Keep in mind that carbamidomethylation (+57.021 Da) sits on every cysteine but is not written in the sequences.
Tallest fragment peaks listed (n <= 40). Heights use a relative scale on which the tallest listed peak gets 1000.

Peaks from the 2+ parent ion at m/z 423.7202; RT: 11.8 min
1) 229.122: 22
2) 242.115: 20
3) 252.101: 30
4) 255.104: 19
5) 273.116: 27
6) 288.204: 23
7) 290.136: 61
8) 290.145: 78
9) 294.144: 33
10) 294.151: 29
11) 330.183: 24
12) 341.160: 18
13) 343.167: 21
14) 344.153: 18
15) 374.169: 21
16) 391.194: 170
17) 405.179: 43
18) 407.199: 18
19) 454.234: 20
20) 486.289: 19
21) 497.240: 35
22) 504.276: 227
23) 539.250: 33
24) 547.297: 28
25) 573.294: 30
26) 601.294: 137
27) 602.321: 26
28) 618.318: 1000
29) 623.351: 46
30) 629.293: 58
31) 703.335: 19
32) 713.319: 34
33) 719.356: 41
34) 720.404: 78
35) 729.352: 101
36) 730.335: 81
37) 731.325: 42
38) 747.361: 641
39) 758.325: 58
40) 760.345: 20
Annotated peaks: y2 290.145, y3 391.194, y4 504.276, y5 618.318, y6 747.361, y2-NH3 273.116, y3-NH3 374.169, y5-NH3 601.294, y6-H2O 729.352, y6-NH3 730.335
Call: VENLTDR
P(correct): 0.99
Modifications: none | Elemental formula: C34H59N11O14 | Calculated monoisotopic mass: 845.4243 Da | Intensity explained: 72% | Cleavages seen: 5 of 6 | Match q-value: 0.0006 | Protein's organism: Caulobacter vibrioides | Order not shown by the fragments: D6-R7

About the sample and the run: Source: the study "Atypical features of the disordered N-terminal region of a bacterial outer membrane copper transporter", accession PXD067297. The sample was sourced from Caulobacter vibrioides NA1000. Experimental condition: strain: NA1000; medium: PYE. The proteins underwent trypsin digestion. Which instrument? timsTOF Pro.